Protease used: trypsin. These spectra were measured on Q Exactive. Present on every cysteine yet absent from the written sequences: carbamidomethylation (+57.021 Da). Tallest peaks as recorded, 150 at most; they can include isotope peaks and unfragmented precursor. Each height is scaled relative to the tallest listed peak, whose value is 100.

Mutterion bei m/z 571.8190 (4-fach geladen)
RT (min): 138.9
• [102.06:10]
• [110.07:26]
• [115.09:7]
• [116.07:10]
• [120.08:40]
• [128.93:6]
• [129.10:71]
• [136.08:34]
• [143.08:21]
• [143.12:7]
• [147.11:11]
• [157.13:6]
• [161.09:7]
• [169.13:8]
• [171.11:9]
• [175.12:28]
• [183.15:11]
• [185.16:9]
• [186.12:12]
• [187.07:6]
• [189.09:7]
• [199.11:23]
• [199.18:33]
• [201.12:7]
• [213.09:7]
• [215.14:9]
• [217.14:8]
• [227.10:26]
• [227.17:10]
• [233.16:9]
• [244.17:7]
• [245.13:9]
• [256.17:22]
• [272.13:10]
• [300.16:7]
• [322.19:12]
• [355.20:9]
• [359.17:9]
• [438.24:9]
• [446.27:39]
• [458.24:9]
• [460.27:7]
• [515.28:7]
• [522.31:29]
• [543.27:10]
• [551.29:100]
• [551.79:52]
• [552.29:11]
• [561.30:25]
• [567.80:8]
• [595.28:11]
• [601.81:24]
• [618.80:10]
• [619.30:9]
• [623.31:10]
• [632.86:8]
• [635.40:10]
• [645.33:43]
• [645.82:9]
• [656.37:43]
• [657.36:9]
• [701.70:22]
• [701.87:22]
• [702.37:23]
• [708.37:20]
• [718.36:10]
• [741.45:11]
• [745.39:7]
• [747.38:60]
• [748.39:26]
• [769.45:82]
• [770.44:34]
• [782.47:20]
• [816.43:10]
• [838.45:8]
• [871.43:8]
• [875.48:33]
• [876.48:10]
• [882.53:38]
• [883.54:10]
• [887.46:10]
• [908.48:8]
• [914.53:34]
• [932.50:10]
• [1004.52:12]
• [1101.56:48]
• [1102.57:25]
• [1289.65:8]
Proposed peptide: LLDKGEIIISTPEKWDALSR
How sure: firm
Alternative assignments: none found
Modified residues: none
Calculated monoisotopic mass: 2283.2474 Da
Explained intensity: 60%
Bond coverage: 13 of 19
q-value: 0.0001
Measured neutral mass: 2283.247 Da
Peak annotations:
102.06 imm(E)
161.09 internal ST-CO
171.11 internal TP-CO
175.12 y1+
186.12 internal KG
187.07 internal GE
189.09 internal ST
199.11 internal TP
199.18 a2+
201.12 internal IS
227.10 internal PE
227.17 b2+
300.16 internal GEI
355.20 internal PEK
438.24 y7++
446.27 y4+
551.29 y9++
551.79 y9++ isotope
552.29 y9++ 2nd isotope
561.30 y5+
601.81 y10++
645.33 y11++
645.82 y11++ isotope
656.37 b6+
701.87 y12++
702.37 y12++ isotope
741.45 a7+
747.38 y6+
748.39 y6+ isotope
769.45 b7+
770.44 b7+ isotope
875.48 y7+
876.48 y7+ isotope
882.53 b8+
883.54 b8+ isotope
1004.52 y8+
1101.56 y9+
1102.57 y9+ isotope
1289.65 y11+